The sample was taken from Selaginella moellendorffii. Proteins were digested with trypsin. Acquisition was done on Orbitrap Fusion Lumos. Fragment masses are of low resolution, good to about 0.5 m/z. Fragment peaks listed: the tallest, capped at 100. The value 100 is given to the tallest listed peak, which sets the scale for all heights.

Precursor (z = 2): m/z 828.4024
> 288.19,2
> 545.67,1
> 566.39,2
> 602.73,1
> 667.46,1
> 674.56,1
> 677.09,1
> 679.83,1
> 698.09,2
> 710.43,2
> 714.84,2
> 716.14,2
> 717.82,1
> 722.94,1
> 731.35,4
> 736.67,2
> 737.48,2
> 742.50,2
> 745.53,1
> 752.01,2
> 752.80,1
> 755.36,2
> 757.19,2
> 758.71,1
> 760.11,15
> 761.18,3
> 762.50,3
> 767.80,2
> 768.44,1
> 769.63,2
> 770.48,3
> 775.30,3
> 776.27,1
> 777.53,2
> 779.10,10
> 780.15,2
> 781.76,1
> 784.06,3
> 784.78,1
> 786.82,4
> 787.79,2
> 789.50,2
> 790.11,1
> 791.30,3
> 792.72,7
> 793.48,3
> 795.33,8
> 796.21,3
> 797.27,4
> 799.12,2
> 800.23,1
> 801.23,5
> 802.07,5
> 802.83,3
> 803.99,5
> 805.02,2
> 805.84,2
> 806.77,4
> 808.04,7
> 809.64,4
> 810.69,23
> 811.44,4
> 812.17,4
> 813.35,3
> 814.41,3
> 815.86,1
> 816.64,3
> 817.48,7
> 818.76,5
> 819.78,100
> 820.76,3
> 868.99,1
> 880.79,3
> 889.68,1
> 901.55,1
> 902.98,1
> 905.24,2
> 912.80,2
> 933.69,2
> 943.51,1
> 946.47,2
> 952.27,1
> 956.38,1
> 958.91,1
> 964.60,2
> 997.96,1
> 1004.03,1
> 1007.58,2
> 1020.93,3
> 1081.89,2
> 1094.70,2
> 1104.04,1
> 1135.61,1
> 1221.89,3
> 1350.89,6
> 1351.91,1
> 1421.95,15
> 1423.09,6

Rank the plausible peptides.
HPAESNSTTNESILR (probable, 95%)

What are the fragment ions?
m/z 760.11: y14++
m/z 819.78: precursor-H2O++
m/z 1221.89: y11
m/z 1421.95: y13
m/z 1423.09: y13 isotope

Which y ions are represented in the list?
y11, y13 and y14.